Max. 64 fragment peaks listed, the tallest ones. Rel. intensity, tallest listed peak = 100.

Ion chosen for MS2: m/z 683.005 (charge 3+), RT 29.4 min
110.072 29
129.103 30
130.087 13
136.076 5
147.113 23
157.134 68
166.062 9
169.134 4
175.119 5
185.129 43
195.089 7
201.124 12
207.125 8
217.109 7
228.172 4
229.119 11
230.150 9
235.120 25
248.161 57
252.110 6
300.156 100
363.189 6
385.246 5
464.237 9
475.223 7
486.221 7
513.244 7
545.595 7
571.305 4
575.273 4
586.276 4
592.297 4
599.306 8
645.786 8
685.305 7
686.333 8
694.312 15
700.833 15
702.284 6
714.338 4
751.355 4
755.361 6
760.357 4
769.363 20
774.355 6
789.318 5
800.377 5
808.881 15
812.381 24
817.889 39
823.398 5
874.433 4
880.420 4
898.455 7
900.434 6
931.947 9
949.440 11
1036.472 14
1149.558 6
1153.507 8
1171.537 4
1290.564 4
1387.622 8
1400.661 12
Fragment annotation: imm. H at 110.072, y1-H2O at 129.103, y1-NH3 at 130.087, imm. Y at 136.076, y1 at 147.113, a2 at 157.134, b2 at 185.129, internal-HG at 195.089, internal-LS at 201.124, internal-PH-CO at 207.125, internal-LD at 229.119, y2-H2O at 230.150, internal-PH at 235.120, y2 at 248.161, internal-HGG at 252.110, b3 at 300.156, y3 at 363.189, y4 at 464.237, y8^2 at 475.223, internal-PHGGH at 486.221, y5 at 592.297, internal-PHGGHL at 599.306, y13^2 at 700.833, y6 at 755.361, y14-H2O^2 at 760.357, y14^2 at 769.363, y15-H2O^2 at 808.881, y7 at 812.381, y15^2 at 817.889, y16^2 at 874.433, b9 at 898.455, b17^2 at 900.434, y17^2 at 931.947, y8 at 949.440, y9 at 1036.472, y10 at 1149.558, y13 at 1400.661
Ranking:
* ALDLPHGGHLSHGYQTDTK (prob. 99%)
Mods: none | Formula: C89H135N27O29 | Explained intensity: 81% | Backbone bonds with an ion: 15 of 18 | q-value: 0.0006 | Cleavage: one end was not made by the enzyme | Order not shown by the fragments: A1-L2, G7-H9

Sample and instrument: Digestion protease: trypsin. Precursor fragmentation: HCD.